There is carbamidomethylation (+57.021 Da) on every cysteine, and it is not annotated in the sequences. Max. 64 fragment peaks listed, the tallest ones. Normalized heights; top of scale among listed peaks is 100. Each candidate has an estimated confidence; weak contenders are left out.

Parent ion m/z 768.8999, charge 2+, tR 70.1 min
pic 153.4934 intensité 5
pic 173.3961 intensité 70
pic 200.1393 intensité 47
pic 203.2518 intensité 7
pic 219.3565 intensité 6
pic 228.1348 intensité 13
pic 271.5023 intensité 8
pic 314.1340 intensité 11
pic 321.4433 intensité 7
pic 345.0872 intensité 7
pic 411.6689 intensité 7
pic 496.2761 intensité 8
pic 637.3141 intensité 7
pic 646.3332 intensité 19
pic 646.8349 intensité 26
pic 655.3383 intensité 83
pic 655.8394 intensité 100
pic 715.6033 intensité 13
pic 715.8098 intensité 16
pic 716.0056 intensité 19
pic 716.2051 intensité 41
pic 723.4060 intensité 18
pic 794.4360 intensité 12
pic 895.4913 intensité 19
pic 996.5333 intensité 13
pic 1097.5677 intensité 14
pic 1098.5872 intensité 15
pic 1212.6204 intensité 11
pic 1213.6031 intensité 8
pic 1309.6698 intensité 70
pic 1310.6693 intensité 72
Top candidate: not identified

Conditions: Species of origin: Ferrimicrobium acidiphilum DSM 19497. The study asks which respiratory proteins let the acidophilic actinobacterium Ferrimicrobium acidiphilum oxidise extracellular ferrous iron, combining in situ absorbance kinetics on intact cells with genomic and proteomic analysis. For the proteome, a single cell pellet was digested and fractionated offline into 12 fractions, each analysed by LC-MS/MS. Sample details: run type: fraction series; strain: DSM 19497; material: cells; fraction: basic reverse phase fraction 07. Proteins were subjected to digestion with trypsin. Tandem mass spectra were obtained on Orbitrap Fusion by means of HCD fragmentation.